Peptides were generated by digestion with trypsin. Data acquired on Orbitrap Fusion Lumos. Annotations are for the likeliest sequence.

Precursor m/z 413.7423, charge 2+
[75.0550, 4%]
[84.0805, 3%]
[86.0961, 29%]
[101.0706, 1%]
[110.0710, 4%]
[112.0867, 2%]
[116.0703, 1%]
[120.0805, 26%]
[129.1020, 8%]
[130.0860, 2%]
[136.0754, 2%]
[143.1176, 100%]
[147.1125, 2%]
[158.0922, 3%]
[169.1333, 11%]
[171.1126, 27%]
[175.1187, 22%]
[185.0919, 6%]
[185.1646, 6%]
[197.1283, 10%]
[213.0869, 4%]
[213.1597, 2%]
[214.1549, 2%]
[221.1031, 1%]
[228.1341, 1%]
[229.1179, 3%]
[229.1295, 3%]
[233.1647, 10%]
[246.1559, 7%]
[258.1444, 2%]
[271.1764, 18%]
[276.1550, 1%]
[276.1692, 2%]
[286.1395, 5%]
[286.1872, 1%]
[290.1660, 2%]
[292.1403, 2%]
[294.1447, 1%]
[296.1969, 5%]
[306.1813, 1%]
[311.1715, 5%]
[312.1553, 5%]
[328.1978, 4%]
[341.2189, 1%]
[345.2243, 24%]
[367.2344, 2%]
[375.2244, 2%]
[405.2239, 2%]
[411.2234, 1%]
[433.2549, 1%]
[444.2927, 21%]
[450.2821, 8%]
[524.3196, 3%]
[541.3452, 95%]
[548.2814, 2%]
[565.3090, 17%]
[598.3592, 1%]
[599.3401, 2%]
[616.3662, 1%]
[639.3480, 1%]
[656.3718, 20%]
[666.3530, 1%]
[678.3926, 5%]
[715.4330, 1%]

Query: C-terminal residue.
Arginine, R.

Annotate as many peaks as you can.
175.1187 -> y_1 | 246.1559 -> y_2 | 345.2243 -> y_3 | 444.2927 -> y_4 | 541.3452 -> y_5 | 271.1764 -> y_5++ | 656.3718 -> y_6 | 171.1126 -> b_2 | 286.1395 -> b_3 | 158.0922 -> y_1-NH3 | 229.1295 -> y_2-NH3 | 328.1978 -> y_3-NH3 | 524.3196 -> y_5-NH3 | 639.3480 -> y_6-NH3 | 143.1176 -> a_2 | 258.1444 -> a_3 | 169.1333 -> int. PV-CO | 185.0919 -> int. DP-CO | 197.1283 -> int. PV | 213.0869 -> int. DP | 229.1179 -> int. ID | 296.1969 -> int. PVV | 312.1553 -> int. DPV | 367.2344 -> int. PVVA | 411.2234 -> int. DPVV | 86.0961 -> imm L/I | 112.0867 -> imm R-NH3

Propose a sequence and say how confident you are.
GIDPVVAR, probability 99%

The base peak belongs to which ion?
Assignment for m/z 143.1176: a_2, i.e. the first 2 residues (GI), charge 1+, minus CO.

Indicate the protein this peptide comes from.
Thioesterase (CLI71_01655, A0A0H5AYW1), residues 57 to 64 (not unique: other genes encoding it, 1).